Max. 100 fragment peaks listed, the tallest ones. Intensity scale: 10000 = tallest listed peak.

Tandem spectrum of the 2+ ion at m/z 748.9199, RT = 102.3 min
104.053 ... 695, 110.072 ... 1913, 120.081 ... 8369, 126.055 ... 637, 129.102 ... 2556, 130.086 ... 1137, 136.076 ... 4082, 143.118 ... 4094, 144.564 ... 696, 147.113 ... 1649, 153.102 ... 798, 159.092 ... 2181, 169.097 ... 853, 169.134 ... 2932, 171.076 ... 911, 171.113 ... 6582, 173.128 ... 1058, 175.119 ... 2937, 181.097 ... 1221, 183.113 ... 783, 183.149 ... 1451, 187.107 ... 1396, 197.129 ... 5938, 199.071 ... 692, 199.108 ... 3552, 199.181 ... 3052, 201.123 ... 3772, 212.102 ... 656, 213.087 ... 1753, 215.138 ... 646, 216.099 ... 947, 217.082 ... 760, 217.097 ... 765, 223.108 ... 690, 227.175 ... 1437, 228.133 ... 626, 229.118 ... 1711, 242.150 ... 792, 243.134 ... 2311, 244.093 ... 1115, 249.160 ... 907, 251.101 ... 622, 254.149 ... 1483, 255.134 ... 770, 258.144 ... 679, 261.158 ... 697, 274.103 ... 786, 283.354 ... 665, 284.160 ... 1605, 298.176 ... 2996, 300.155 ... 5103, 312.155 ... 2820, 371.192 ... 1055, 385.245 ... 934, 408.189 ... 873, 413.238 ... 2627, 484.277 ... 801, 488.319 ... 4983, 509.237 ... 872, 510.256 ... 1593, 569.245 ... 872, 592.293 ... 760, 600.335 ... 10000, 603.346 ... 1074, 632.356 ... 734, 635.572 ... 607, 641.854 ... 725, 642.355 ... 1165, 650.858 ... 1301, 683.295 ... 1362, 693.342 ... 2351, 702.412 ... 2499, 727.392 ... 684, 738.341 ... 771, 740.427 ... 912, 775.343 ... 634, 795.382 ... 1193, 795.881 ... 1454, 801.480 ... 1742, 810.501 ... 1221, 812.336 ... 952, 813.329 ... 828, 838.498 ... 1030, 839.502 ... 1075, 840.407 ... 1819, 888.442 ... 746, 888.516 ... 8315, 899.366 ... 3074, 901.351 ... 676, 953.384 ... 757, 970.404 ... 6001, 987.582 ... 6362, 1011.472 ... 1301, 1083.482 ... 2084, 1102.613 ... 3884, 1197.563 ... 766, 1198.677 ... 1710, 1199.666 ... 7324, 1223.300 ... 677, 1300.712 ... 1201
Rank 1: VPTPN(deam)VSVVDLTVR (99%)
Monoisotopic mass: 1495.8246 Da
Error: +0.4 ppm
Intensity explained: 36%
Precursor neutral mass: 1495.825 Da
Fragment assignments: a2 at 169.134, y1 at 175.119, b2 at 197.129, b3 at 298.176, int. PN(deam)V at 312.155, int. VSVV at 385.245, y4 at 488.319, b5 at 510.256, b6-NH3 at 592.293, y11 2+ at 600.335, y5 at 603.346, y12-H2O 2+ at 641.854, y12 2+ at 650.858, y6 at 702.412, y7 at 801.480, y8 at 888.516, y9 at 987.582, y10 at 1102.613, y11 at 1199.666, y12 at 1300.712

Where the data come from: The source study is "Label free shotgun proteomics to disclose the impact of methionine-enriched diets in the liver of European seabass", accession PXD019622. Sample origin: Dicentrarchus labrax. Recorded for this sample: material: liver; time: 85 days of feeding. Enzyme used for proteolysis: trypsin. The data come from Q Exactive.